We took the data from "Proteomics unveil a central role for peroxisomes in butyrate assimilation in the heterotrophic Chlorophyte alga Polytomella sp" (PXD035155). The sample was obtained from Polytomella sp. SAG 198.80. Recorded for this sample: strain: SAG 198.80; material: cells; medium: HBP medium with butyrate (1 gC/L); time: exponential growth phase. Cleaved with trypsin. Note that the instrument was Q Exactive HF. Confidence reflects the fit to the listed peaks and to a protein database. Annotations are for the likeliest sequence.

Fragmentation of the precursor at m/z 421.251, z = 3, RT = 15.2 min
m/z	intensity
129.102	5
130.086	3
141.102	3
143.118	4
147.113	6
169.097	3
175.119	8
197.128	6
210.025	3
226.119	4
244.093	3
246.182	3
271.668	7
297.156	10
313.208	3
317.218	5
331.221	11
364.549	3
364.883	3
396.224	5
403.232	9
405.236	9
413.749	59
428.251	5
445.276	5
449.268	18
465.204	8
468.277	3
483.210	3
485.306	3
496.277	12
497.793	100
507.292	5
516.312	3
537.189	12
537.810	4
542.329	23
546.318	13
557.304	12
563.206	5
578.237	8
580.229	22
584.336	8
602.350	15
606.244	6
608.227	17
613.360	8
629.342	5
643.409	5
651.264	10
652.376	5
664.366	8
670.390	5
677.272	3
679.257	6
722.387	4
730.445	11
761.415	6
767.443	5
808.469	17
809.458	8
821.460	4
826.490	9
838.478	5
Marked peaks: y1 (175.119), y2 (331.221), y7 (826.490), y7(2+) (413.749), y8(2+) (449.268), y9(2+) (497.793), y10(2+) (546.318), y10(3+) (364.549), y2-H2O (313.208), y7-NH3 (809.458), y7-NH3(2+) (405.236), y10-NH3(2+) (537.810), a2 (143.118), AP-CO internal (141.102), AP internal (169.097), APG internal (226.119), PGLID internal (496.277), PGLIDR internal (652.376), y10(3+) M+1 (364.883)
Assignment: VAPPAPGLIDRR
Certainty: confident, 99%
Not ruled out: none in contention
PTMs: none | Elemental formula: C56H96N18O15 | Calculated mass: 1260.7303 Da | Share of listed intensity explained: 46% | Protein: malate synthase (PPAR00522_LOCUS13351, A0A7S0V1W2) | Position in protein: 76-87 | Precursor neutral mass: 1260.731 Da | Stretches of unproven order: V1-A2, P6-D10